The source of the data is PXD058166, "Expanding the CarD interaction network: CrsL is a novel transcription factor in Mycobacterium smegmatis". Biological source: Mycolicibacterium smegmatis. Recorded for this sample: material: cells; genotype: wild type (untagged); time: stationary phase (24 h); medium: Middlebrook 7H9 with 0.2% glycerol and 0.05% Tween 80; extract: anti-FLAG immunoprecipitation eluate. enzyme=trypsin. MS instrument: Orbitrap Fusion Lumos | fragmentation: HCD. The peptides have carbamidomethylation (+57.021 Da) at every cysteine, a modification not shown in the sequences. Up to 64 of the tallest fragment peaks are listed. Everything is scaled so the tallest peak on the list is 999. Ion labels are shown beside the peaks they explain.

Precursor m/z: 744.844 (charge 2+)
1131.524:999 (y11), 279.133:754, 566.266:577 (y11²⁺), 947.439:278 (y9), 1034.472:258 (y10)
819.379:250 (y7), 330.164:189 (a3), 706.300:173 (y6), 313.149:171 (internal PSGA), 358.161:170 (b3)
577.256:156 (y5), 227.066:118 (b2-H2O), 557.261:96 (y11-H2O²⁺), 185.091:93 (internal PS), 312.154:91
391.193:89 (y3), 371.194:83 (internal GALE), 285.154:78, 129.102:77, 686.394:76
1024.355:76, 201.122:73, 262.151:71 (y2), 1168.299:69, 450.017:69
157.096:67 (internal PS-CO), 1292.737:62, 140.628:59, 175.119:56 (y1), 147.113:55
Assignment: (ac)-SDIPSGALEADESR (prob. 99%)
Modifications: acetylation on the N-terminus; Theoretical neutral mass: 1487.6740 Da; Matched intensity: 72%; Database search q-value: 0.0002; Protein: Galactofuranosyltransferase GlfT2 (glfT2, A0R628); Residues: 2-15; Protein's organism: Mycolicibacterium smegmatis; Precursor neutral mass: 1487.673 Da; Stretches of unproven order: S1-I3, G6-A7, A10-D11